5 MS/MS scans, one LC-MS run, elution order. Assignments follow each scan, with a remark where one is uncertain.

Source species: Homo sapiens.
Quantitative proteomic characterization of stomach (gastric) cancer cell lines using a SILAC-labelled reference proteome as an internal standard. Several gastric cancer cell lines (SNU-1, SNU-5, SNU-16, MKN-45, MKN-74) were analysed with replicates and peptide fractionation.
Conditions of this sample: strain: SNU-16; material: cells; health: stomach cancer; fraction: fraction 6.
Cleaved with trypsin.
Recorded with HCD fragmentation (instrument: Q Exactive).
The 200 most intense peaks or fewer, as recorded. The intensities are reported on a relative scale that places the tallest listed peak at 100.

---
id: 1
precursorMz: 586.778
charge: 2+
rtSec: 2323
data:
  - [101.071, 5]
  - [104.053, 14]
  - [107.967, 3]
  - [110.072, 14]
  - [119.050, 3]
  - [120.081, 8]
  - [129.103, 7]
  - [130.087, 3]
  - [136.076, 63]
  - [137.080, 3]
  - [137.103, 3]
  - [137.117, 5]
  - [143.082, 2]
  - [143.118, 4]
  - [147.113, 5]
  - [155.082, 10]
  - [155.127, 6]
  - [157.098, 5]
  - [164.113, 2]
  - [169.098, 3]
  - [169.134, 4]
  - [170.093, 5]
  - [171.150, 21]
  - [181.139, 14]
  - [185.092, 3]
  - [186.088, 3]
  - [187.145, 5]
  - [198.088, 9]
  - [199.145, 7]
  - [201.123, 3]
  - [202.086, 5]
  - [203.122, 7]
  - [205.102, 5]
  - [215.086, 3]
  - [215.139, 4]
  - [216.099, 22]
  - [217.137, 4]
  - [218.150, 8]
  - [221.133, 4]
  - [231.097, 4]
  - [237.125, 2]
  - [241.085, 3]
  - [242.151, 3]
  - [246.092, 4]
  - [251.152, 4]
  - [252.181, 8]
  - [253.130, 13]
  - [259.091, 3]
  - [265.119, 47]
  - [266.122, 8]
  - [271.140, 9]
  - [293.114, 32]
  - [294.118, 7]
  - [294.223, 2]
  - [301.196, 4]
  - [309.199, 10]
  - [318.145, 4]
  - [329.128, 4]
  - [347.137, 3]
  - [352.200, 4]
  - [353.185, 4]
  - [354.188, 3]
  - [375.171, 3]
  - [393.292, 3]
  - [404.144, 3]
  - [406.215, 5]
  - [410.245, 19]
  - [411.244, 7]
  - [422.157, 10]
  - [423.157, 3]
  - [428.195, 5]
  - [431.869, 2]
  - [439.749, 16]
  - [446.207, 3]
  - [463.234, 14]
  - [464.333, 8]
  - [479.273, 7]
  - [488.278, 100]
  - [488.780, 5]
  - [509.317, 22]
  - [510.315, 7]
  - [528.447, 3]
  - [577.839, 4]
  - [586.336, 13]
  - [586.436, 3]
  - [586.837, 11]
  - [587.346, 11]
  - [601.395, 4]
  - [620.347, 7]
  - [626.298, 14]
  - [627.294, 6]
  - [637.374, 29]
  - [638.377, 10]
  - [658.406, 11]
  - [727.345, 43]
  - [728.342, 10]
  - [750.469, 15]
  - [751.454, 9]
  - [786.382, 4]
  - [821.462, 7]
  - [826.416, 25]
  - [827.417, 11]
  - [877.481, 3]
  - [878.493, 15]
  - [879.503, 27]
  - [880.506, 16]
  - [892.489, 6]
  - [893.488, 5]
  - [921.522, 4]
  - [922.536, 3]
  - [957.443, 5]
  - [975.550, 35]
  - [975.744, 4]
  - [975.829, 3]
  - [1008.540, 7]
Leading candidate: GGTMVTYGGMAK (near certain)
Calculated mass: 1171.5366 Da; Protein: Enoyl-[acyl-carrier-protein] reductase, mitochondrial (MECR, Q9BV79)
Ion assignments:
  147.113 y1
  218.150 y2
  406.215 y4
  463.234 y5
  626.298 y6
  727.345 y7
  826.416 y8
  957.443 y9
  216.099 b3
  347.137 b4
  446.207 b5
  129.103 y1-H2O
  130.087 y1-NH3
  201.123 y2-NH3
  198.088 b3-H2O
  329.128 b4-H2O
  428.195 b5-H2O
  246.092 int(GGM)
  104.053 Imm-M
  136.076 Imm-Y
  137.080 Imm-Y isotope
  728.342 y7 isotope
  827.417 y8 isotope

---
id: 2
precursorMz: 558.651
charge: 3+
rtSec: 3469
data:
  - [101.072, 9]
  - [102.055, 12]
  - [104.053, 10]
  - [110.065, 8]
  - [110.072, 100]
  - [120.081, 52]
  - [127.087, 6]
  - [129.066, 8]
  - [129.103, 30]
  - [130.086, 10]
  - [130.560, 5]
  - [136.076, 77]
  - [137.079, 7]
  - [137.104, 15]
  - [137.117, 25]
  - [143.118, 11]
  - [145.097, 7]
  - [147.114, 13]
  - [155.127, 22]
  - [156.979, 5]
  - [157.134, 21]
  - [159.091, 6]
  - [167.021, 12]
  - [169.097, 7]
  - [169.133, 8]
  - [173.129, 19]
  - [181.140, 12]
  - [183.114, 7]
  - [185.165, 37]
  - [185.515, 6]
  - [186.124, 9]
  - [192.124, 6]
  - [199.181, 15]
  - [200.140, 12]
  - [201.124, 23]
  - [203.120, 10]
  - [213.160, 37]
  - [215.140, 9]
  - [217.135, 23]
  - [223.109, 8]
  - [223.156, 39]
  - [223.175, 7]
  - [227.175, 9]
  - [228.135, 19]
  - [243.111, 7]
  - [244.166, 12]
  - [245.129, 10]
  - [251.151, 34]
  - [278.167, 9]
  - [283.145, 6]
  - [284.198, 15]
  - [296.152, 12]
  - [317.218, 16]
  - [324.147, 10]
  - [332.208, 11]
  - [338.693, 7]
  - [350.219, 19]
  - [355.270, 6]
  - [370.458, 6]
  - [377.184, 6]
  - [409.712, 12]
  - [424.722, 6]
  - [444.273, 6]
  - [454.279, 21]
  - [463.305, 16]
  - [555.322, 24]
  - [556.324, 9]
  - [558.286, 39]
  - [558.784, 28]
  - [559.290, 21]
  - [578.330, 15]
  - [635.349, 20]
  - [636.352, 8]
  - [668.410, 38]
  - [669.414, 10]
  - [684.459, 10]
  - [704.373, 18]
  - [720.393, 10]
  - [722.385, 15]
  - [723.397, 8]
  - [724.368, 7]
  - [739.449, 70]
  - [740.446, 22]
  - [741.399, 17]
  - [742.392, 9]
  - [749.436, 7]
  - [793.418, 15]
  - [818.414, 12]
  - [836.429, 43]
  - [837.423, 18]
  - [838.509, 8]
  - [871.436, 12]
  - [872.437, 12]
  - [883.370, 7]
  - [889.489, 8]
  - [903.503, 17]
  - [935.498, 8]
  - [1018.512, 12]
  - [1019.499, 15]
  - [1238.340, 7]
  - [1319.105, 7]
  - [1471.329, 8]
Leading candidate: HIVIDGSNVAITHGLK (near certain)
Calculated mass: 1672.9261 Da; Protein: NEDD4-binding protein 1 (N4BP1, O75113)
Ion assignments:
  147.114 y1
  317.218 y3
  454.279 y4
  555.322 y5
  278.167 y5++
  668.410 y6
  739.449 y7
  838.509 y8
  251.151 b2
  350.219 b3
  463.305 b4
  578.330 b5
  635.349 b6
  722.385 b7
  836.429 b8
  935.498 b9
  129.103 y1-H2O
  130.086 y1-NH3
  332.208 b3-H2O
  704.373 b7-H2O
  818.414 b8-H2O
  409.712 b8-H2O++
  223.156 a2
  284.198 int(VAI)
  110.072 Imm-H
  556.324 y5 isotope
  636.352 b6 isotope
  669.414 y6 isotope
  740.446 y7 isotope

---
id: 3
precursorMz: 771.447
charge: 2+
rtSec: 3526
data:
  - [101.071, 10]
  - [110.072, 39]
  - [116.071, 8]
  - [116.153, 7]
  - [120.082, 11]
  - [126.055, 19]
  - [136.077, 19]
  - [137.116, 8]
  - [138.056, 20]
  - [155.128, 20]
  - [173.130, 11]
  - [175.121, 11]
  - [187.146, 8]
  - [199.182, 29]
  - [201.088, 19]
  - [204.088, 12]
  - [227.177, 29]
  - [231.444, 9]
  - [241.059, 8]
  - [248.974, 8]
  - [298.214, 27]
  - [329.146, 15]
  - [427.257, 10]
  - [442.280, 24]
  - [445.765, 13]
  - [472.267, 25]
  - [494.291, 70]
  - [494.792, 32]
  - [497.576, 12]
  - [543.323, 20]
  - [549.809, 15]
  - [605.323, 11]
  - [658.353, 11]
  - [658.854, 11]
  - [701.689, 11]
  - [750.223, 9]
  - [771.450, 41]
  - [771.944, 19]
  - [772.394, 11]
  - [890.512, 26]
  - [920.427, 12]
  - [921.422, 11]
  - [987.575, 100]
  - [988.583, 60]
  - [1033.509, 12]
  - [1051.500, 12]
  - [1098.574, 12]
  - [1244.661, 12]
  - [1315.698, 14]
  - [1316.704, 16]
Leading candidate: LIAEQPPHLTPGIR (near certain)
Calculated mass: 1540.8726 Da; Protein: Phosphoserine phosphatase (PSPH, P78330)
Ion assignments:
  175.121 y1
  442.280 y4
  543.323 y5
  890.512 y8
  445.765 y8++
  987.575 y9
  494.291 y9++
  1244.661 y11
  1315.698 y12
  658.353 y12++
  227.177 b2
  298.214 b3
  427.257 b4
  549.809 y10-NH3++
  199.182 a2
  771.450 precursor++
  201.088 int(AE)
  329.146 int(AEQ)
  101.071 Imm-Q
  110.072 Imm-H
  494.792 y9++ isotope
  658.854 y12++ isotope
  988.583 y9 isotope
  1316.704 y12 isotope

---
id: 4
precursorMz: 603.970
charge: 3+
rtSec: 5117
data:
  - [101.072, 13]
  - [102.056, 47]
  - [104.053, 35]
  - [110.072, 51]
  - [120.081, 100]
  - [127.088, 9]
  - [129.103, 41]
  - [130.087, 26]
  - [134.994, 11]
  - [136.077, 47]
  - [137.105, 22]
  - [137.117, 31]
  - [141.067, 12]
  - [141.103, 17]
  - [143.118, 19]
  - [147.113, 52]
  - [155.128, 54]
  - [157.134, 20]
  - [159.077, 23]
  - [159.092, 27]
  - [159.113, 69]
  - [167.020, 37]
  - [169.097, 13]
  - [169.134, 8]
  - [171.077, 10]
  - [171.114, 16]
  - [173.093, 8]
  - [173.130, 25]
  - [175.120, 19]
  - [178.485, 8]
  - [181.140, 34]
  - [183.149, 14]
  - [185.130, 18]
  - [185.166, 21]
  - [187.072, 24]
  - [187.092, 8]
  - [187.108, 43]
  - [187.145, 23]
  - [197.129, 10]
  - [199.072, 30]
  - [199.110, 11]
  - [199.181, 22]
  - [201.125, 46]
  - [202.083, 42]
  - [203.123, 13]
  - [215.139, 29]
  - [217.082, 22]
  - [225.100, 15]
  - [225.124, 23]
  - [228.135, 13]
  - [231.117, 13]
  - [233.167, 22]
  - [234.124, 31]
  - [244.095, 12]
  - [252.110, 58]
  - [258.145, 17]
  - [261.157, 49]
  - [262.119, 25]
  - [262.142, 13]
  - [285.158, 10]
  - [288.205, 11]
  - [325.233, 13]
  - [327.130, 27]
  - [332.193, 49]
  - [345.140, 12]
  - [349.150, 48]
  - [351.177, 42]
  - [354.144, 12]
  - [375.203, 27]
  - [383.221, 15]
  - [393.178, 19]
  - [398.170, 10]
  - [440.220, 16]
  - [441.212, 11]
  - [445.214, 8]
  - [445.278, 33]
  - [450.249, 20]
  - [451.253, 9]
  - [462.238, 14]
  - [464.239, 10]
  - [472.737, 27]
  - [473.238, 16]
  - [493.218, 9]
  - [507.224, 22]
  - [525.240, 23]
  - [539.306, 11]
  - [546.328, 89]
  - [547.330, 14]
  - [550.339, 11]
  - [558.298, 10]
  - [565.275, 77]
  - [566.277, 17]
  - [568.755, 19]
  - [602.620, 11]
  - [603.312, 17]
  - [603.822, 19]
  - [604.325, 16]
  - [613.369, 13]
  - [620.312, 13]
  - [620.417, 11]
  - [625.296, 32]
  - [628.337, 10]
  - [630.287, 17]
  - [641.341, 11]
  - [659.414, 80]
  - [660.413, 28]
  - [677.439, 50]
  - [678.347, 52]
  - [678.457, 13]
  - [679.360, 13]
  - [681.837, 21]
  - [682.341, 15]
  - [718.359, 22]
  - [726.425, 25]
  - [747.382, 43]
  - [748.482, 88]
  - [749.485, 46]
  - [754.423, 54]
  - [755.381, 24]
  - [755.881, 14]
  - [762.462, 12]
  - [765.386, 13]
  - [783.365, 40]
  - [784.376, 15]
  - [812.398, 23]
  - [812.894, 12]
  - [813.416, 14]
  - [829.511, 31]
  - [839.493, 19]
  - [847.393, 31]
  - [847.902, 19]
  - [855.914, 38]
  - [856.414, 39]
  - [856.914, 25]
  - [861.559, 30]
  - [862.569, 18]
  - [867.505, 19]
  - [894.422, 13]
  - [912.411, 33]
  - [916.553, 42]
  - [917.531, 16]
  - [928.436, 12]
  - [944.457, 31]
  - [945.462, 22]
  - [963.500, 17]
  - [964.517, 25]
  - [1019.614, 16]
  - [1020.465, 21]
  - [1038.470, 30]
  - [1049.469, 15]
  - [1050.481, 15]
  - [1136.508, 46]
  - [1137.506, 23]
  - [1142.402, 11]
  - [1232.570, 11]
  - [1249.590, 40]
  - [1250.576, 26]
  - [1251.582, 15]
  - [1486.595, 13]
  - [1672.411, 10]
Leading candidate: VSNFLLSHEYLNMDK (near certain)
Calculated mass: 1808.8767 Da; Protein: Nucleolar pre-ribosomal-associated protein 1 (URB1, O60287)
Ion assignments:
  147.113 y1
  262.142 y2
  393.178 y3
  507.224 y4
  620.312 y5
  783.365 y6
  912.411 y7
  1049.469 y8
  525.240 y8++
  1136.508 y9
  568.755 y9++
  1249.590 y10
  625.296 y10++
  681.837 y11++
  755.381 y12++
  812.398 y13++
  855.914 y14++
  187.108 b2
  129.103 y1-H2O
  130.087 y1-NH3
  1232.570 y10-NH3
  847.393 y14-NH3++
  169.097 b2-H2O
  159.113 a2
  349.150 int(SNF)
  375.203 int(NFL)
  462.238 int(SNFL)
  102.056 Imm-E
  104.053 Imm-M
  110.072 Imm-H
  120.081 Imm-F
  136.077 Imm-Y
  682.341 y11++ isotope
  755.881 y12++ isotope
  812.894 y13++ isotope
  847.902 y14-NH3++ isotope
  856.414 y14++ isotope
  856.914 y14++ 2nd isotope
  1050.481 y8 isotope
  1137.506 y9 isotope
Likely also present: NHVVDISESGLITIAGGK, 3+, precursor 604.00. Ions: b2 252.110, y3 261.157, y4 332.193, b3 351.177, y5 445.278, b4 450.249, y6 546.328, b5 565.275, b7 765.386, y9 829.511, y10 916.553

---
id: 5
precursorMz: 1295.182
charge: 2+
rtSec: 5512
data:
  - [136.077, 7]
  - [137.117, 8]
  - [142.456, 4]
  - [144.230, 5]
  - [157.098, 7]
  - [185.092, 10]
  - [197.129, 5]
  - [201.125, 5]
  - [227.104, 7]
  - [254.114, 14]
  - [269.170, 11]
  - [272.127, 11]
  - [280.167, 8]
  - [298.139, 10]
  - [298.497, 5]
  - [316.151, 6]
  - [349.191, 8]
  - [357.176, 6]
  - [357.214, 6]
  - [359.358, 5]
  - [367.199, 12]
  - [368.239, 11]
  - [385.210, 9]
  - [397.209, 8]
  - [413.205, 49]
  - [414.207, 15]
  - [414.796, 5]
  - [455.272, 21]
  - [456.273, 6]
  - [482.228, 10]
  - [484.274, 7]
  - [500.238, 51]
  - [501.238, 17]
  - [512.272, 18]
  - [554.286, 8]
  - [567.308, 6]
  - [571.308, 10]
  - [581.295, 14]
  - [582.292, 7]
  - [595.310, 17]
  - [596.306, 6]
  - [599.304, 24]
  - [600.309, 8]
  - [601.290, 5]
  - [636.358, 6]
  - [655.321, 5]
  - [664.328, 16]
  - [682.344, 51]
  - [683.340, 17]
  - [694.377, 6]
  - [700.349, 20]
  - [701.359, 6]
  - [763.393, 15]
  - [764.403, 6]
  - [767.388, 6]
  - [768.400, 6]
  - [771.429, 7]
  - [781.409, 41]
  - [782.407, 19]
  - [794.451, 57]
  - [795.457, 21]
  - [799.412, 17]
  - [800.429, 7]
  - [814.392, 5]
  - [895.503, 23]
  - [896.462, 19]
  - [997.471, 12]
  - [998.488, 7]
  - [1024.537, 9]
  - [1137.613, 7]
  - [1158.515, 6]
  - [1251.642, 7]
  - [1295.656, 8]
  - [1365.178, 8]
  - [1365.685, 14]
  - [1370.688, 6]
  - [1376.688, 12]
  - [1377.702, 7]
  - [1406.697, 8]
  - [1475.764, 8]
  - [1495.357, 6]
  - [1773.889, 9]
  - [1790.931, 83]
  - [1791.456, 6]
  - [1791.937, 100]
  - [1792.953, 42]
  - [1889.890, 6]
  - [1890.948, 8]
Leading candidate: not identified